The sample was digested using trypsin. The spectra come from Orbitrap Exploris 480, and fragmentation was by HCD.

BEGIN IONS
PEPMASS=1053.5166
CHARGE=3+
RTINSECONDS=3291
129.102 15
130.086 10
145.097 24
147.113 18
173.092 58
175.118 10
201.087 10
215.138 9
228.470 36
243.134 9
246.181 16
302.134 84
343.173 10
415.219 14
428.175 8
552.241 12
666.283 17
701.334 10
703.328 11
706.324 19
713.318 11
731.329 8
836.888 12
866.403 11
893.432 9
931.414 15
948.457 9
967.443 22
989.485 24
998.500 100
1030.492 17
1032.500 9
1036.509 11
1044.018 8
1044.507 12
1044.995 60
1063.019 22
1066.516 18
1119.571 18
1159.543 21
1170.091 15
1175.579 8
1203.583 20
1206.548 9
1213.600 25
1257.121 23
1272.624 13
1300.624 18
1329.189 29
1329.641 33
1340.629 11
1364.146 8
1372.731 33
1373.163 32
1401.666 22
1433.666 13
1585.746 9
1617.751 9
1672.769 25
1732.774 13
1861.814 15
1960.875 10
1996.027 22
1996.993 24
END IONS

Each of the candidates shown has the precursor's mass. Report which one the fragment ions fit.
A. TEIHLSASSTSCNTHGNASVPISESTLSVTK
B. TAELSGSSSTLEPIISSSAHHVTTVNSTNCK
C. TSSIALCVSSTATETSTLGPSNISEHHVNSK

TAELSGSSSTLEPIISSSAHHVTTVNSTNCK, labeled B.

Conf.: 99%
What each peak is:
y1-H2O	129.10
y1-NH3	130.09
a2	145.10
y1	147.11
b2	173.09
AE internal	201.09
TL internal	215.14
EL internal	243.13
b3	302.13
b4	415.22
y5	552.24
y6	666.28
y16²⁺	836.89
y8	866.40
y17²⁺	893.43
y9	967.44
y19-H2O²⁺	989.49
y19²⁺	998.50
y20²⁺	1063.02
y10	1066.52
y21²⁺	1119.57
y22²⁺	1170.09
y11	1203.58
y23²⁺	1213.60
y24²⁺	1257.12
y25²⁺	1300.62
y12	1340.63
y27-NH3²⁺	1364.15
y15	1585.75
y16	1672.77